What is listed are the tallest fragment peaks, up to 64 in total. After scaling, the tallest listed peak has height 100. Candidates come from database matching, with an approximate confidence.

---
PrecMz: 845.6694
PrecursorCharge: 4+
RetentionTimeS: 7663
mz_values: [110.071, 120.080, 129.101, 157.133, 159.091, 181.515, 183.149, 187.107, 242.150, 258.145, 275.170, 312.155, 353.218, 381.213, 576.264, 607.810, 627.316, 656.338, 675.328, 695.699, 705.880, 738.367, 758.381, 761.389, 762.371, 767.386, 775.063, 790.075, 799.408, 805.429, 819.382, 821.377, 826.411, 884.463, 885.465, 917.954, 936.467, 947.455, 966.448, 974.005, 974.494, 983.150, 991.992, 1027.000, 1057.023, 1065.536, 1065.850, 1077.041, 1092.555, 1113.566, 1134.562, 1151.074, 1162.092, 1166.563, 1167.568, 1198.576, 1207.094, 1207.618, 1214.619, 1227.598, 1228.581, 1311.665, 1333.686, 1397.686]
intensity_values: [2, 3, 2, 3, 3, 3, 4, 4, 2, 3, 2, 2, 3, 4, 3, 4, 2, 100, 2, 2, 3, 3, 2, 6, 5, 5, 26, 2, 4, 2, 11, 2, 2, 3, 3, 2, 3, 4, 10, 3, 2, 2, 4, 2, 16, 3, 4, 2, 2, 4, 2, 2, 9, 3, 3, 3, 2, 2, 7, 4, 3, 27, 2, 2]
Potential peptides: no peptide assigned

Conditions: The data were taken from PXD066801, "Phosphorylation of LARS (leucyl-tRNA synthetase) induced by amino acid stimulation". The sample comes from Homo sapiens. Sample conditions: strain: HEK293T; material: cells; genotype: overexpression of FLAG-tagged LARS; extract: anti-FLAG affinity purification, in-gel digest of LARS band. The proteins had been digested by trypsin. The mass spectrometer used for acquisition was Orbitrap Eclipse.